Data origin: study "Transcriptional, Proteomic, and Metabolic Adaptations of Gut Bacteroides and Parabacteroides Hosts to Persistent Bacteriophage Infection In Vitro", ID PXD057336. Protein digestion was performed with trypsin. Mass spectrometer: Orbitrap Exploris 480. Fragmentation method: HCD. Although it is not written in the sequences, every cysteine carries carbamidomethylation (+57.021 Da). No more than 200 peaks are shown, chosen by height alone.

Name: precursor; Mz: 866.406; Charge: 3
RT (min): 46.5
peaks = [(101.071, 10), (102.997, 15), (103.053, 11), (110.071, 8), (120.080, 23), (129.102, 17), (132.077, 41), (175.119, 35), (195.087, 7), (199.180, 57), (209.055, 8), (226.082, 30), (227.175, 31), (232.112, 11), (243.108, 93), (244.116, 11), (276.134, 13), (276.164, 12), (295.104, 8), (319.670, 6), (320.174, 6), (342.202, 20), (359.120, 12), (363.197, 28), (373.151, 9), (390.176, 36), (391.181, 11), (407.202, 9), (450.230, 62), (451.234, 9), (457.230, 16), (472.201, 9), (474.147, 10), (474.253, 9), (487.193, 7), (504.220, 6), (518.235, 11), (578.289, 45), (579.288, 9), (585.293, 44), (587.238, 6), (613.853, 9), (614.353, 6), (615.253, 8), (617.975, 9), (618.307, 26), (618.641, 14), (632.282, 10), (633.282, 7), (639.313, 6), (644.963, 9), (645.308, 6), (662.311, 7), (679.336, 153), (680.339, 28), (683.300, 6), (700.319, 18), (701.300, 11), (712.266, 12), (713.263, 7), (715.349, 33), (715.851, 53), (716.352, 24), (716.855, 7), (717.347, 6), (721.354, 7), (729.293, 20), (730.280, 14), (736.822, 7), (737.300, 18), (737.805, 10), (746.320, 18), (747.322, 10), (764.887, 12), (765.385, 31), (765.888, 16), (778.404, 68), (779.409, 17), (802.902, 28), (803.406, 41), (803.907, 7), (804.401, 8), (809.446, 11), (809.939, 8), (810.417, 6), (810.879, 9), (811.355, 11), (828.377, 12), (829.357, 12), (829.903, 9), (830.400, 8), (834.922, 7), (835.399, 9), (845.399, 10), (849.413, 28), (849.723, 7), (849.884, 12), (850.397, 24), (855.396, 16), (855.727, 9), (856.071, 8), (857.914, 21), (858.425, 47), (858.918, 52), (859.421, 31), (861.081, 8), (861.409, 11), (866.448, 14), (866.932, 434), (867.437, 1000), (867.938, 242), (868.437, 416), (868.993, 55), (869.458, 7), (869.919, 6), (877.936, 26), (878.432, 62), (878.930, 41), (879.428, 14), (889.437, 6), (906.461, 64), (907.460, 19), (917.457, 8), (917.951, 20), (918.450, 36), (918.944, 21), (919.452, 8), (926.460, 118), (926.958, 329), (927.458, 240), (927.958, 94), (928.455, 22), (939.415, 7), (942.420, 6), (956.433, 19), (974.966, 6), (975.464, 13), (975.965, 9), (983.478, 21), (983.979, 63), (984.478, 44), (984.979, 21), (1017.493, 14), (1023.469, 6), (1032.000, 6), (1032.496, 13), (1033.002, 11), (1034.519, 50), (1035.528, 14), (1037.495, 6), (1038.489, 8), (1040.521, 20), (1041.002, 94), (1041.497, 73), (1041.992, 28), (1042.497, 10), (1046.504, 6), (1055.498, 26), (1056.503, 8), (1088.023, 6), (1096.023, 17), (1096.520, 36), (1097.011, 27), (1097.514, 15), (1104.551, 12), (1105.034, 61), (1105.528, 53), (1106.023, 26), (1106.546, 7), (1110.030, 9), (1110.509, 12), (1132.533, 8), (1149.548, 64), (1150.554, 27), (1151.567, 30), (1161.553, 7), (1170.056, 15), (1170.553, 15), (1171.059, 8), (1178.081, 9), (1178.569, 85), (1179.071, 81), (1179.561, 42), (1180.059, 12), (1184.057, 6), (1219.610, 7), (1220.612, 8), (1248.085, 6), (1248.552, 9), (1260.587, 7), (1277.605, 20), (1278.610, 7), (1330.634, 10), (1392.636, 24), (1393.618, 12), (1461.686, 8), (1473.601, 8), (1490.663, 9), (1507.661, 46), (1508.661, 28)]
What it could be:
* NQFQNNPPEVPTENNHVGSYRR (highly likely, 90%)
PTMs: none
Cleavages seen: 10 of 21
Precursor neutral mass: 2596.196 Da
Order not fixed by the main ion series: N1-Q2, P8-E9, P11-V17, G18-R21
Explained peaks: 926.460 = y16^2; 243.108 = b2; 715.851 = y12^2 M+1; 390.176 = b3; 1096.520 = y19-NH3^2 M+1; 918.450 = y16-NH3^2 M+1; 175.119 = y1; 715.349 = y12^2; 226.082 = b2-NH3; 877.936 = y15^2; 716.352 = y12^2 M+2; 120.080 = imm(F); 983.478 = y17^2; 918.944 = y16-NH3^2 M+2; 729.293 = b6-NH3; 917.951 = y16-NH3^2; 746.320 = b6; 1096.023 = y19-NH3^2; 1032.496 = y18-NH3^2 M+1; 975.464 = y17-NH3^2 M+1; 764.887 = y13^2; 1033.002 = y18-NH3^2 M+2; 391.181 = b3 M+1; 518.235 = b4; 101.071 = imm(Q); 747.322 = b6 M+1; 632.282 = b5; 1178.081 = y20^2; 1248.552 = b11-NH3; 975.965 = y17-NH3^2 M+2; 373.151 = b3-NH3; 919.452 = y16-NH3^2 M+3; 110.071 = imm(H); 615.253 = b5-NH3; 917.457 = y16-H2O^2; 633.282 = b5 M+1; 716.855 = y12^2 M+3; 319.670 = y5^2; 1032.000 = y18-NH3^2; 974.966 = y17-NH3^2